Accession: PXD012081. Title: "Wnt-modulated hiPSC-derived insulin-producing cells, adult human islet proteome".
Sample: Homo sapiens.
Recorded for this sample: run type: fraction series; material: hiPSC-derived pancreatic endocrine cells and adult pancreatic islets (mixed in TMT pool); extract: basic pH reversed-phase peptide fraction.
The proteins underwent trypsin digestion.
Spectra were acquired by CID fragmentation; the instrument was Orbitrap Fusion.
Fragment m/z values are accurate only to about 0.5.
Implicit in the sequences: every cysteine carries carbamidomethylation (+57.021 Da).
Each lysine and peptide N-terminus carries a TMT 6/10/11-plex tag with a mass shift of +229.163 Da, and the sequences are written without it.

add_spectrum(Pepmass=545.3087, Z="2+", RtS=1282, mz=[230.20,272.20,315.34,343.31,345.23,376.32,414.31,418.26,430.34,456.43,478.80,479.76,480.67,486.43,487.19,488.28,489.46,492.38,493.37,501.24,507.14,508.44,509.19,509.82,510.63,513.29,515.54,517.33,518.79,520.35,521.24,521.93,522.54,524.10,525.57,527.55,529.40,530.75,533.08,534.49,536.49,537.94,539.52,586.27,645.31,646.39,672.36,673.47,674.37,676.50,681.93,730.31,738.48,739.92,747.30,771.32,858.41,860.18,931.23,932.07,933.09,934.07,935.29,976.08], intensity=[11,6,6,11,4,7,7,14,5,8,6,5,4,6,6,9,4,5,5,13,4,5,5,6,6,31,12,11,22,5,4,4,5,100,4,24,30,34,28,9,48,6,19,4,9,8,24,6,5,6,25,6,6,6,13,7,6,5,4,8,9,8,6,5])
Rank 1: LAEEVSGR, fairly confident
Calculated monoisotopic mass: 1088.6029 Da; Intensity explained: 20%; Backbone bonds with an ion: 5 of 7; Protein's organism: Homo sapiens
Annotation: p-18^2 536.49 | b4 672.36 | y4 418.26 | y7 747.30 | b1 343.31 | b2 414.31 | b5 771.32 | y7-17 730.31 | b4+i 673.47 | a1 315.34 | b6 858.41